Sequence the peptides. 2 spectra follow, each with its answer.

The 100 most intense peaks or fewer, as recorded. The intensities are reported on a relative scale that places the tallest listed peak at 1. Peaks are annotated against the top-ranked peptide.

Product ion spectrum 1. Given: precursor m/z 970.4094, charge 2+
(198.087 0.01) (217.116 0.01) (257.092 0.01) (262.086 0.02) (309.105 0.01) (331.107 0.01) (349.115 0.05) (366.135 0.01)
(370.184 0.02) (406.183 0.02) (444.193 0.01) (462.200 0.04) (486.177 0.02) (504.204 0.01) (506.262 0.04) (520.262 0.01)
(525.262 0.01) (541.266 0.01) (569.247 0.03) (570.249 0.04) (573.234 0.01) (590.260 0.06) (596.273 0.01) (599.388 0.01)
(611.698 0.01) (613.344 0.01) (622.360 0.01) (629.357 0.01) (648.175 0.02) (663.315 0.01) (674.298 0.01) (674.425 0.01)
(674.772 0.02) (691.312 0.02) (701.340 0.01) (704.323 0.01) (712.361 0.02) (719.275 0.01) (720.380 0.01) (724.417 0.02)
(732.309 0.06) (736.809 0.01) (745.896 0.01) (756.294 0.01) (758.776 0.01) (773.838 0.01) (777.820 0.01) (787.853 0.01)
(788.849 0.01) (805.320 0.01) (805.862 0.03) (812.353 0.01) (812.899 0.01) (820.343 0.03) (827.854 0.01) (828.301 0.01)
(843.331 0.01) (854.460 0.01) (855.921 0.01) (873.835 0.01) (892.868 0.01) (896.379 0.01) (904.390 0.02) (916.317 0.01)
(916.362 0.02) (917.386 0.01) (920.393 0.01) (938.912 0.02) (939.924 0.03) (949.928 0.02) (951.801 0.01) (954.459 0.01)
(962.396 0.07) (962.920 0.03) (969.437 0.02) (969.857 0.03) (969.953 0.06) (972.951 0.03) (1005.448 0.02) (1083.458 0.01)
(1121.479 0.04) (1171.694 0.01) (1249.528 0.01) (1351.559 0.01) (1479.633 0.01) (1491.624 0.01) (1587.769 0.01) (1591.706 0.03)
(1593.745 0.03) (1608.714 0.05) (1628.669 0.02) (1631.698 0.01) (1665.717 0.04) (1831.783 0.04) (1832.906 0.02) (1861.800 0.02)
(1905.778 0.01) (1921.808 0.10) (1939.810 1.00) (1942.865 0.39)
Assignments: 406.183 y3 | 569.247 y4 | 732.309 y5 | 904.390 y7 | 1005.448 y8 | 1249.528 y10 | 1591.706 y13 | 262.086 b2 | 349.115 b3 | 462.200 b4 | 590.260 b5 | 691.312 b6 | 820.343 b7 | 787.853 y13-NH3++ | 198.087 b2-CH4SO | 331.107 b3-H2O | 444.193 b4-H2O | 573.234 b5-NH3 | 674.298 b6-NH3 | 917.386 b8-H2O | 663.315 a6 | 1939.810 prec
Putative IDs:
  M[+15.9949]NSLQTEDTATYYC[+57.0215]AR | 0.90
Molecular formula: C79H122N22O31S2
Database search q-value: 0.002
Precursor neutral mass: 1938.804 Da

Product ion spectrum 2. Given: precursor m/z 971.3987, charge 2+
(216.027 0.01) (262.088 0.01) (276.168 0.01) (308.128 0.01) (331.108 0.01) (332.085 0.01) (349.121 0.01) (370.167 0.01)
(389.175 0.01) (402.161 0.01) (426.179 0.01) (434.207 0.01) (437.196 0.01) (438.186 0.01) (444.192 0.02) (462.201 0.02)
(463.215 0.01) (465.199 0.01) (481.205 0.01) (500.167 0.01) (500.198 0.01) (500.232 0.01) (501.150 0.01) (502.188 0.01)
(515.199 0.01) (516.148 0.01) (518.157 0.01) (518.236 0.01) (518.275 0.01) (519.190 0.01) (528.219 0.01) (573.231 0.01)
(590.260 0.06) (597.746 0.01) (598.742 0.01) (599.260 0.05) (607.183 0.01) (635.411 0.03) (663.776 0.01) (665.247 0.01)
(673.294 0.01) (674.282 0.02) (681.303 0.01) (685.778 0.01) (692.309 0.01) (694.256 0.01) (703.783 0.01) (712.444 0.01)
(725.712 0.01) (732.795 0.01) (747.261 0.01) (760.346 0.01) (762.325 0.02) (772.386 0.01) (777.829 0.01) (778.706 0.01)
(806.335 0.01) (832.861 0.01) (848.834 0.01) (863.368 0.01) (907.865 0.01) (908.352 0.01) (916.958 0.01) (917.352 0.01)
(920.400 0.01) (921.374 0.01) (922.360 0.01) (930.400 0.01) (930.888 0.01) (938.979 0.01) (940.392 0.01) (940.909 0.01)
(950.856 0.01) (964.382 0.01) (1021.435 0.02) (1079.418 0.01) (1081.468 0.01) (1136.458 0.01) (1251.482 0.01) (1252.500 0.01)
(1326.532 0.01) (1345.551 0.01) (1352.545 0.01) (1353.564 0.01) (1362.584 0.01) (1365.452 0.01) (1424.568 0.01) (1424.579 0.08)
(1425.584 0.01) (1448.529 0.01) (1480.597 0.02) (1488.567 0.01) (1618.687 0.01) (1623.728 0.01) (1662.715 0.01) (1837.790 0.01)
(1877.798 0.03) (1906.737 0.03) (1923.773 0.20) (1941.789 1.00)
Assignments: 276.168 y2 | 599.260 y4 | 762.325 y5 | 863.368 y6 | 920.400 y7 | 1021.435 y8 | 1136.458 y9 | 1251.482 y10 | 1352.545 y11 | 1480.597 y12 | 262.088 b2 | 349.121 b3 | 462.201 b4 | 590.260 b5 | 806.335 b7 | 921.374 b8 | 1079.418 b10 | 1662.715 y14-H2O | 331.108 b3-H2O | 332.085 b3-NH3 | 444.192 b4-H2O | 573.231 b5-NH3 | 673.294 b6-H2O | 674.282 b6-NH3 | 1326.532 b12-NH3 | 434.207 a4 | 1941.789 prec | 1252.500 y10 isotope | 1353.564 y11 isotope
Putative IDs:
  M[+15.9949]NSLQTDDTGTYYC[+57.0215]TR | 0.99
Molecular formula: C78H120N22O32S2
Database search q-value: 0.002
Precursor neutral mass: 1940.783 Da

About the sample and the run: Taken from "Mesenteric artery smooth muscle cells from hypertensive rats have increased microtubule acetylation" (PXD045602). Species of origin: Rattus norvegicus. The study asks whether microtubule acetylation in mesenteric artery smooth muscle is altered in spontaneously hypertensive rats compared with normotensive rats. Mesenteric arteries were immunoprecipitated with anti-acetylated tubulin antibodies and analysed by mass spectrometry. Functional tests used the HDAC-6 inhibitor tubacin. Conditions of this sample: material: mesenteric artery; extract: anti-acetylated tubulin immunoprecipitation, trypsin and Glu-C digest. Peptides were produced with trypsin as the protease. Data acquired on timsTOF Pro. The peak lists were processed by MaxQuant, which moves fragments of known charge to their 1+ m/z.